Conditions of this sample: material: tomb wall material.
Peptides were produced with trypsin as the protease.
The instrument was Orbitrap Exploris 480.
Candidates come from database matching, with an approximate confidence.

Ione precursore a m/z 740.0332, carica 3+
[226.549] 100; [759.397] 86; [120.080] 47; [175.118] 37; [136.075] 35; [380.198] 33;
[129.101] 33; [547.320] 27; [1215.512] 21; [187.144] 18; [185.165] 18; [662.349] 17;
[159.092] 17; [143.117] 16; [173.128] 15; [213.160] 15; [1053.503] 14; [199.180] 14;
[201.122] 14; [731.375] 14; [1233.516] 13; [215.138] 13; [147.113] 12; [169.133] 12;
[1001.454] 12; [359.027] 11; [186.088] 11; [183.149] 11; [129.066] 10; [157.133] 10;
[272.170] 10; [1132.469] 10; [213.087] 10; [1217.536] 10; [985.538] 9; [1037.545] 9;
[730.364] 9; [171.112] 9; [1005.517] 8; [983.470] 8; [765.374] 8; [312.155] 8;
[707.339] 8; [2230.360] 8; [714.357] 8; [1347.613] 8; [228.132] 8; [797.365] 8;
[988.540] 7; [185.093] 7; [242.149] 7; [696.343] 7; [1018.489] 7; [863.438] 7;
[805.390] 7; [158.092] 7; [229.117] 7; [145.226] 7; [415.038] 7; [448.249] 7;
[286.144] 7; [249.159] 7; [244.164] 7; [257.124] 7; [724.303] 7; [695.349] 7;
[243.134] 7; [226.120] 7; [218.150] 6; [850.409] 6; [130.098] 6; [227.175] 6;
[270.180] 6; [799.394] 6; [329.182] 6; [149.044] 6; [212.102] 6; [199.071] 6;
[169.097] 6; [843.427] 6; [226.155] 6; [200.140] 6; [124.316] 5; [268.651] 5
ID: GFQSIHESDMTLLPDVTTAR - 0.90
Molecular formula: C95H152N26O33S | Cleavages seen: 7 of 19
Annotated peaks: imm. F 120.080; y1-NH3 158.092; y1 175.118; int(PDV) 312.155; int(QSI) 329.182; y7 2+ 380.198; y4 448.249; y5 547.320; y6 662.349; y7 759.397; b10 1132.469; b11-H2O 1215.512; b11 1233.516